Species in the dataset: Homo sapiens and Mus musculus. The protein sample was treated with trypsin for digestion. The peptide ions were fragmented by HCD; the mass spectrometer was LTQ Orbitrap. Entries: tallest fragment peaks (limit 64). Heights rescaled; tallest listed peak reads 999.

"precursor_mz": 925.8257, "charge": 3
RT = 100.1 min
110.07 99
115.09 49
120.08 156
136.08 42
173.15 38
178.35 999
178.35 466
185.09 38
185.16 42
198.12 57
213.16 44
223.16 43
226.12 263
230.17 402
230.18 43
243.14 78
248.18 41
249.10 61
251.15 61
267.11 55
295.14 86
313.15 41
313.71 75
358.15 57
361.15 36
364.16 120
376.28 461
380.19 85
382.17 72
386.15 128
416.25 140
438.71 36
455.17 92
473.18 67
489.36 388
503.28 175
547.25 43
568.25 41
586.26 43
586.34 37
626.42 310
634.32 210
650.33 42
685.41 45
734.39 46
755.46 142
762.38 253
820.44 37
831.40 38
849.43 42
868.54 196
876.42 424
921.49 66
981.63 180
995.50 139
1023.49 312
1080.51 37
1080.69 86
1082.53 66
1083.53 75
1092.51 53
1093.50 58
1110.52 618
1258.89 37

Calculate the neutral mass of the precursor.
From (m/z − 1.00728) × 3 we get 2774.455 Da.

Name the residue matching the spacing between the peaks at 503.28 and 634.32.
They sit 131.04 apart, and that matches methionine (M) (residue mass 131.04).

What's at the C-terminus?
K, lysine.

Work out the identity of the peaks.
ion	m/z
y1	376.28
y2	489.36
y3	626.42
y3²⁺	313.71
y4	755.46
y5	868.54
y6	981.63
y7	1080.69
b1	416.25
b2	503.28
b3	634.32
b4	762.38
b5	876.42
b6	1023.49
b7	1110.52
b7-H2O	1092.51
b7-NH3	1093.50
a4	734.39
a6	995.50
a7	1082.53
int(SP)	185.09
int(IV-CO)	185.16
int(PQ-CO)	198.12
int(IV)	213.16
int(HL-CO)	223.16
int(PQ)	226.12
int(EH-H2O)	249.10
int(HL)	251.15
int(EH)	267.11
int(SPQ-H2O)	295.14
int(SPQ)	313.15
int(C(cam)SI)	361.15
int(LEH)	380.19
int(PQC(cam))	386.15
int(SPQC(cam))	473.18
int(PQC(cam)SI)	586.26
imm H	110.07
imm F	120.08
tag ion	230.17
a7 isotope	1083.53

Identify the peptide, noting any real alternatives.
(tmt)-WSMQNFSPQC(cam)SIVLLEHLK(tmt)
Posterior probability: 99%